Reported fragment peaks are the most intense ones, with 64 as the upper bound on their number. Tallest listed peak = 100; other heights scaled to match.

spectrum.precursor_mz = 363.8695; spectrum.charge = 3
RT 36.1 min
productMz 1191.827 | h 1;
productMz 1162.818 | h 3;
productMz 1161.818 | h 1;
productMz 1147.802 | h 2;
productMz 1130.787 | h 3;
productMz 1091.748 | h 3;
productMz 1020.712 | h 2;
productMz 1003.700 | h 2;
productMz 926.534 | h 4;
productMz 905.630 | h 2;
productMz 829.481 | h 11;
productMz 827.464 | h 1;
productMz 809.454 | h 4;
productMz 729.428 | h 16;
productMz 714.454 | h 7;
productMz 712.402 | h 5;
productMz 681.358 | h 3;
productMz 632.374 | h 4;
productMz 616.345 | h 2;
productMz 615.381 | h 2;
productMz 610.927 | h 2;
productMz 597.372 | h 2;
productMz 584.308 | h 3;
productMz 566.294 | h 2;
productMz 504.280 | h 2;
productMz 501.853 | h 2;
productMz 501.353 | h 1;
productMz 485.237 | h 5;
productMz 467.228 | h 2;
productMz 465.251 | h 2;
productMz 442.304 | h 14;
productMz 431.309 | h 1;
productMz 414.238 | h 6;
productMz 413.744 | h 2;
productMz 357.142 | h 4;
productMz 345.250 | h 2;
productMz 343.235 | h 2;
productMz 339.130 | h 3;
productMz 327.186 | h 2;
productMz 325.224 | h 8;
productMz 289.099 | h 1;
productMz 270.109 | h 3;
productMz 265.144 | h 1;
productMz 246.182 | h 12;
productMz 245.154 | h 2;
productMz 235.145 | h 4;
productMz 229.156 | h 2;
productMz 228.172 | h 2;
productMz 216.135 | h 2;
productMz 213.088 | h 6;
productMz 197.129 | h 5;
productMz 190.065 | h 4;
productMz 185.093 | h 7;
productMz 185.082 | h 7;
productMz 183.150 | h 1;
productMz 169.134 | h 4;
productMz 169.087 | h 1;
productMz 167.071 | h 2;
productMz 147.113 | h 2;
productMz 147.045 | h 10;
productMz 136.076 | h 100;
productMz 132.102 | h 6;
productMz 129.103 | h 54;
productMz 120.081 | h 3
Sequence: YPDGSKPVKV
Match probability: 99%
Mods: none
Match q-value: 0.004
Source protein: Transgelin (TAGLN, Q01995)
Location: 70-79
Residues whose order the peaks leave open: G4-K6, K9-V10
Annotation: [(136.08, "immonium Y"), (442.30, "y4"), (246.18, "y2"), (829.48, "y8"), (325.22, "internal KPV"), (714.45, "y7"), (485.24, "internal PDGSK"), (926.53, "y9"), (357.14, "internal PDGS"), (270.11, "internal PDG"), (229.16, "y2-NH3"), (345.25, "y3"), (228.17, "y2-H2O")]

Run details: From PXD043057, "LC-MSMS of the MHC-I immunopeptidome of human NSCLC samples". The biological material was derived from Homo sapiens. Recorded for this sample: material: lung tumor tissue; clinical group: non-small cell lung carcinoma; extract: MHC class I immunoprecipitation (W6/32), eluted peptides. There was no protease digestion in this experiment. MS/MS acquired on orbitrap.